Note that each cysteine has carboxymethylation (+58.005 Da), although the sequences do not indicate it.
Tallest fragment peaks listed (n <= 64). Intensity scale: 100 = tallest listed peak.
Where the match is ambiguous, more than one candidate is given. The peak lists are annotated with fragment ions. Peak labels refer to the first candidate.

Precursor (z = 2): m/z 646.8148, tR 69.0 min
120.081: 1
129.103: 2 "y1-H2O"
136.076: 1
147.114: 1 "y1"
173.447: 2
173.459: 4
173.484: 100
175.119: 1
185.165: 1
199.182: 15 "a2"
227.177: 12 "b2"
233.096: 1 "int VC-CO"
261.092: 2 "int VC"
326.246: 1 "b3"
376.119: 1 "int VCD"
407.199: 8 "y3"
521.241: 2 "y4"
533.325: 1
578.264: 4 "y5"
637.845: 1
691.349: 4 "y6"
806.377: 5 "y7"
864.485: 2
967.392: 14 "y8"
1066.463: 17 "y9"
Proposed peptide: LLVCDLGNPM[+31.9898]K
Conf.: 90%
Modified residues: dioxidation on M10
Molecular formula: C54H93N13O19S2
Theoretical neutral mass: 1291.6152 Da
Error: -0.1 ppm
Matched intensity: 44%
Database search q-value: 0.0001

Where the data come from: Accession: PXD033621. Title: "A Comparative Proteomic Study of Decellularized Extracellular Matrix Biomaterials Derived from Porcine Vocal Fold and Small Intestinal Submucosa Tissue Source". In terms of species, the sample is from Sus scrofa. Conditions of this sample: material: small intestinal submucosa; treatment: decellularized (commercial). Protease: trypsin. The instrument was Orbitrap Fusion.